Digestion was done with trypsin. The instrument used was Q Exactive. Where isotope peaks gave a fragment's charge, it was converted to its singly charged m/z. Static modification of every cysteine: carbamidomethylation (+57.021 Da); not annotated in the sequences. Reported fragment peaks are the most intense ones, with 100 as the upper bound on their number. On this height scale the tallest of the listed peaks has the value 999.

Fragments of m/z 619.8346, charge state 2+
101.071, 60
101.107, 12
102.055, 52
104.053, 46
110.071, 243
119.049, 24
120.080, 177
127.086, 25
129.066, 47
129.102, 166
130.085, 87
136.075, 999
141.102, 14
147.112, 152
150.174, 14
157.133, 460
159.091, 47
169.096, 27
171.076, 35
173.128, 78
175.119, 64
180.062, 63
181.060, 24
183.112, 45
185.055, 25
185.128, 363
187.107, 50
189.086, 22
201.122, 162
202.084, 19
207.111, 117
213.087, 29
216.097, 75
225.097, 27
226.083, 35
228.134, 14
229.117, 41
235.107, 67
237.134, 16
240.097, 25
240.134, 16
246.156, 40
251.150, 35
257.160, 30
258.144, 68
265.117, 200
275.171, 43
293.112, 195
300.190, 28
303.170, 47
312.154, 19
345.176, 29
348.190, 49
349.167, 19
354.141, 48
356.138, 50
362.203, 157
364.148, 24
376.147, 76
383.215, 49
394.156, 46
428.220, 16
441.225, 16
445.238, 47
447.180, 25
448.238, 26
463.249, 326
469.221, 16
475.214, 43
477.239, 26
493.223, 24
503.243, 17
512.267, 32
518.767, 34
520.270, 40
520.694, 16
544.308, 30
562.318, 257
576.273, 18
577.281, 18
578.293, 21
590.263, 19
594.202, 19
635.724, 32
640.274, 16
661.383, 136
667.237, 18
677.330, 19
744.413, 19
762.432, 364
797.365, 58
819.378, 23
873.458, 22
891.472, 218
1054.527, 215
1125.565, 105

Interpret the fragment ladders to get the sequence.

The precursor ion at m/z 619.8346 carries charge 2+, so its neutral mass is 1237.655 Da.

The y ions, taken from the C-terminus, build up from water plus a proton (19.018):
y1 147.112: +128.094 = K
y2 275.171: +128.059 = Q
y3 362.203: +87.032 = S
y4 463.249: +101.046 = T
y5 562.318: +99.069 = V
y6 661.383: +99.065 = V
y7 762.432: +101.049 = T
y8 891.472: +129.040 = E
y10 1125.565: +234.093 = a gap consistent with A + Y, or F + S, or H + P
Last y -> MH+ (whole peptide): 113.10 = L/I

b ladder as read from the N-terminus, with a proton (1.007) as the base:
b2 185.128: +184.121 = a gap consistent with A + L/I
b3 348.190: +163.062 = Y

Given the precursor mass, the b ion at 185.128 and the y ion at 1125.565 break bonds that are 71.02 apart: A

The matched peptide reads IAYETVVTSQK and has a calculated mass of 1237.655 Da. Telling L from I takes more than these masses.

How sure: very strong, 99%
Fragment annotation:
ion	m/z
imm(Q)	101.071
imm(K)	101.107
imm(E)	102.055
y1-H2O	129.102
y1-NH3	130.085
imm(Y)	136.075
y1	147.112
a2	157.133
int. TS-H2O	171.076
int. TV-CO	173.128
int. TV-H2O	183.112
b2	185.128
int. TS	189.086
int. TV	201.122
int. AY-CO	207.111
int. SQ	216.097
int. AY	235.107
y2-H2O	257.160
y2-NH3	258.144
int. YE-CO	265.117
y2	275.171
int. YE	293.112
int. TVV	300.190
y3-NH3	345.176
b3	348.190
y3	362.203
int. AYE	364.148
int. YET-H2O	376.147
int. YET	394.156
y4-H2O	445.238
y4	463.249
y9-H2O++	518.767
y5-H2O	544.308
y5	562.318
y6	661.383
y7	762.432
y8-H2O	873.458
y8	891.472
y10	1125.565